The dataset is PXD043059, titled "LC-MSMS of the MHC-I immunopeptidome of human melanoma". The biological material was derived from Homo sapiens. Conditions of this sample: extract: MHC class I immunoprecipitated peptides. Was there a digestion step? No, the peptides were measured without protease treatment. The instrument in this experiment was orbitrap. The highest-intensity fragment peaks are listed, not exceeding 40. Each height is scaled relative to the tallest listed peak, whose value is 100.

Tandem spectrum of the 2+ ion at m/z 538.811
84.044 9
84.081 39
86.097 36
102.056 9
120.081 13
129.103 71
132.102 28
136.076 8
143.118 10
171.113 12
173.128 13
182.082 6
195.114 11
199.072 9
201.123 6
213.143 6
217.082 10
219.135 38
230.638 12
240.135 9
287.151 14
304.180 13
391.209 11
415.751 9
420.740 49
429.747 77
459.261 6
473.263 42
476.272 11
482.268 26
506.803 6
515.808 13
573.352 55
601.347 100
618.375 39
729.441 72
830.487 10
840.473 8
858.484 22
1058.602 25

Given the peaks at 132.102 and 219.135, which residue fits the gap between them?
Spacing 87.033 -> serine (S), residue mass 87.032.

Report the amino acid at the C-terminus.
It is leucine or isoleucine (L/I).

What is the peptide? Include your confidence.
FRSPIKESL - confident

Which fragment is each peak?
{"y1": 132.10, "y2": 219.14, "y4": 476.27, "b2": 304.18, "b3": 391.21, "b5": 601.35, "b6": 729.44, "b7": 858.48, "b7(2+)": 429.75, "b8(2+)": 473.26, "y2-H2O": 201.12, "b2-NH3": 287.15, "b7-H2O": 840.47, "b7-H2O(2+)": 420.74, "a5": 573.35, "a7": 830.49, "int(ES-H2O)": 199.07, "int(ES)": 217.08, "immonium E-H2O": 84.04, "immonium K-NH3": 84.08, "immonium L/I": 86.10, "immonium E": 102.06, "immonium F": 120.08}

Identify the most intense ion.
You are looking at b5 at m/z 601.347, which corresponds to the first 5 residues (FRSPI), charge 1+.

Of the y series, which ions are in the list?
y1, y2 and y4.

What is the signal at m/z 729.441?
mz=729.441; ion=b6; description=the first 6 residues (FRSPIK), charge 1+

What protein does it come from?
Golgin subfamily A member 4 (GOLGA4, Q13439), residues 76 to 84.